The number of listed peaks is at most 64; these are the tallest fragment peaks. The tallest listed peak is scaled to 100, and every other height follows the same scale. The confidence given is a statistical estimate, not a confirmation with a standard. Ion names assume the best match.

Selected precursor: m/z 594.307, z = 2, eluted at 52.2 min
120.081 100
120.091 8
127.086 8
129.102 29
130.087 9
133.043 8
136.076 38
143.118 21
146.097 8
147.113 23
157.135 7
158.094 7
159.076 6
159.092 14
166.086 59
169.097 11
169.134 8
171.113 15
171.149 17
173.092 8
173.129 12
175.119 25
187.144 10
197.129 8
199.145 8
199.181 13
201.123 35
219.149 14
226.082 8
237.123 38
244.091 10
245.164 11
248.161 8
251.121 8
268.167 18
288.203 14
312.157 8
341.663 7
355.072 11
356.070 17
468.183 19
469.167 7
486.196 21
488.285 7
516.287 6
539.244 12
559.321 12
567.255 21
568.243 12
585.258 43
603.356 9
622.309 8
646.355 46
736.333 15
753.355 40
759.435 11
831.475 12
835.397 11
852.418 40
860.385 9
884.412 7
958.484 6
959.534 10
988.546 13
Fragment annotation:
166.086	y1
237.123	y2
603.356	y6
244.091	b2
486.196	b4
585.258	b5
753.355	b7
852.418	b8
226.082	b2-H2O
468.183	b4-H2O
469.167	b4-NH3
567.255	b5-H2O
568.243	b5-NH3
736.333	b7-NH3
835.397	b8-NH3
143.118	int AV-CO
169.097	int PA
169.134	int VP-CO
171.113	int AV
171.149	int VV-CO
197.129	int VP
199.145	int VV
268.167	int VPA
120.081	Imm-F
Best candidate: ENNQVPAVVAF - 0.99
Calculated monoisotopic mass: 1186.5982 Da
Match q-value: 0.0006
Protein: Nidogen-1 (NID1, P14543)
Organism: Homo sapiens
Measured neutral mass: 1186.599 Da
Peptide ends: one end was not made by the enzyme

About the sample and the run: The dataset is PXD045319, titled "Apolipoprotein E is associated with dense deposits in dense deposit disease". Sample species: Homo sapiens. Experimental condition: material: laser-microdissected glomeruli (FFPE kidney biopsy). Protease: trypsin.